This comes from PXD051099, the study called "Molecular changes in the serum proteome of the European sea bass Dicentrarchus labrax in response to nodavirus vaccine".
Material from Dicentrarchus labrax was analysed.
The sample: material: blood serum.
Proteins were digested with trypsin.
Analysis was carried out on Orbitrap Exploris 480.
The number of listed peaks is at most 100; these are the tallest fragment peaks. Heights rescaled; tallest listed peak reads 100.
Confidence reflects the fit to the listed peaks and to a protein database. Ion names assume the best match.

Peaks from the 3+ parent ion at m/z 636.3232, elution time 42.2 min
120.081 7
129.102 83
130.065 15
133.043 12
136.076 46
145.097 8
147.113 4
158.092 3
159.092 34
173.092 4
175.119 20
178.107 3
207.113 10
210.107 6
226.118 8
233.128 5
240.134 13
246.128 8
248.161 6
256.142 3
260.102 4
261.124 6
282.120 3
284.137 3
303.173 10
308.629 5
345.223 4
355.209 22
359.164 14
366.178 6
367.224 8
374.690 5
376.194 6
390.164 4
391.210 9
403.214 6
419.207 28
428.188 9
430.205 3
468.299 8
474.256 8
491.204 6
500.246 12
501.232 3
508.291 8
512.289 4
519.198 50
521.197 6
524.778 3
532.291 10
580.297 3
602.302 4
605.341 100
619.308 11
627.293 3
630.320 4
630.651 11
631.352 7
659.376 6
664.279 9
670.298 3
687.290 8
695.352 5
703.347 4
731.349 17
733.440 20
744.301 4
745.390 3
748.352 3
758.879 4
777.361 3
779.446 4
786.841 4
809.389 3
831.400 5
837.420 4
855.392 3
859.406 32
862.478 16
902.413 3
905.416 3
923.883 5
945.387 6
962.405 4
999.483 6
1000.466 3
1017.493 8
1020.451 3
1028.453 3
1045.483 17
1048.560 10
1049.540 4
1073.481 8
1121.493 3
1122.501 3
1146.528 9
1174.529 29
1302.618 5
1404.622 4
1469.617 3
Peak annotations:
m/z 175.119: y1 +R
m/z 345.223: y3 +LG
m/z 508.291: y4 +Y
m/z 605.341: y5 +P
m/z 303.173: y5^2+
m/z 733.440: y6 +K
m/z 367.224: y6^2+
m/z 862.478: y7 +E
m/z 1048.560: y8 +W
m/z 524.778: y8^2+
m/z 758.879: y12^2+
m/z 391.210: b3 +SFR
m/z 602.302: b5 +PN
m/z 731.349: b6 +E
m/z 366.178: b6^2+
m/z 859.406: b7 +Q
m/z 430.205: b7^2+
m/z 1045.483: b8 +W
m/z 1174.529: b9 +E
m/z 1302.618: b10 +K
m/z 158.092: y1-NH3
m/z 580.297: y9-NH3^2+
m/z 1028.453: b8-NH3
m/z 207.113: a2
m/z 703.347: a6
m/z 1017.493: a8
m/z 1146.528: a9
m/z 630.320: precursor-H2O^3+
m/z 630.651: precursor-NH3^3+
m/z 233.128: int(PY-CO)
m/z 261.124: int(PY)
m/z 120.081: F immonium
m/z 136.076: Y immonium
m/z 159.092: W immonium
Top candidate: SFRPNEQWEKPYLGR - very strong
Modifications: none
Elemental formula: C87H127N25O24
Precursor mass error: -0.4 ppm
Backbone bonds with an ion: 10 of 14
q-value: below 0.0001
From protein: Fibronectin (fn1b, A0A8C4NUH6)
Protein positions: 56-70
Neutral mass: 1905.948 Da
Order taken from the database: S1-R3, P4-N5, L13-G14